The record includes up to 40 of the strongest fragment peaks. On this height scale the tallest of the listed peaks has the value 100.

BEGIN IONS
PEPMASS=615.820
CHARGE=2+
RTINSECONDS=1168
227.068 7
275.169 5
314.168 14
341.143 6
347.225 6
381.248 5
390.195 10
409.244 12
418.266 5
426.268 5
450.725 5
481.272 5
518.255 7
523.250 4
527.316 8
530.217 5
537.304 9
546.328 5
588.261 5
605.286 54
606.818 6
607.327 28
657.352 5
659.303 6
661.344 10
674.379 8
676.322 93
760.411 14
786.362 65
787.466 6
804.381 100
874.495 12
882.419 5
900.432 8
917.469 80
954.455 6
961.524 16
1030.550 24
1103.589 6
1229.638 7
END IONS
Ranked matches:
  EALLQASQDQK (very strong)
Mods: none; Molecular formula: C51H87N15O20; Monoisotopic mass: 1229.6252 Da; Bonds covered: 8 of 10; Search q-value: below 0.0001; From protein: Moesin (MSN, Q2HJ49); Residues the ladder does not order: E1-A2, Q10-K11
Annotation:
  275.169 y2
  314.168 b3
  390.195 y3
  409.244 b4-H2O
  426.268 internal-ALLQ
  450.725 y8-NH3²⁺
  518.255 y4
  537.304 b5-H2O
  588.261 y5-NH3
  605.286 y5
  606.818 parent-H2O²⁺
  659.303 y6-NH3
  676.322 y6
  786.362 y7-H2O
  804.381 y7
  900.432 y8-NH3
  917.469 y8
  1030.550 y9
Another precursor seems to contribute: QAASSLQQASLK (2+), giving y3 347.225, y4 418.266, y6 674.379, y7 787.466, y8 874.495, y9 961.524

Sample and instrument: organism=Bos taurus. Sample conditions: material: pool of 4 embryos; time: blastocyst. Enzymatic digestion was performed using trypsin. Instrument = timsTOF.